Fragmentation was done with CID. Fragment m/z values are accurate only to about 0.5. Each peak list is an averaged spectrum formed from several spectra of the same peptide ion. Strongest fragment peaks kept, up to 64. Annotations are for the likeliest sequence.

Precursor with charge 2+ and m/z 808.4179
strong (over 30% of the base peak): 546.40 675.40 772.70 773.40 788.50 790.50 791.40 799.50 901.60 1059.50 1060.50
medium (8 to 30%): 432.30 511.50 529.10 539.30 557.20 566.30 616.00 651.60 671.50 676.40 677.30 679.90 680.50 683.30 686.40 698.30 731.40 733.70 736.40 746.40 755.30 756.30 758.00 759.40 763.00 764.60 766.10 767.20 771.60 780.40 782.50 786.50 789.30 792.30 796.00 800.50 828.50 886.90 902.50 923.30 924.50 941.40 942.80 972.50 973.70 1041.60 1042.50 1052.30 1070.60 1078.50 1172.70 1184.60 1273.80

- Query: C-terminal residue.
  Residue: lysine (K).

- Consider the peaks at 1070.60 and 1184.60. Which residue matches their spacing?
  The peaks are 114.00 apart, matching asparagine (N) with residue mass 114.04.

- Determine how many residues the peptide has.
  A total of 15 residues.

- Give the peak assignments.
  432.30: y4
546.40: y5
675.40: y6
788.50: y7
901.60: y8
972.50: y9
1059.50: y10
1172.70: y11
1273.80: y12
557.20: b5
828.50: b8
1070.60: b10
1184.60: b11
1041.60: y10-H2O
539.30: b5-H2O
799.50: p-H2O++
676.40: y6 isotope
902.50: y8 isotope
1060.50: y10 isotope

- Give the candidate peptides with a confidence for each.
  IDNTISALLENGNNK
Reliability: confident, 99%
Alternatives: none

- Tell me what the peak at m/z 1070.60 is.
  It is b10 at m/z 1070.60: the first 10 residues (IDNTISALLE), charge 1+.

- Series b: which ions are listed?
  b5, b8, b10 and b11.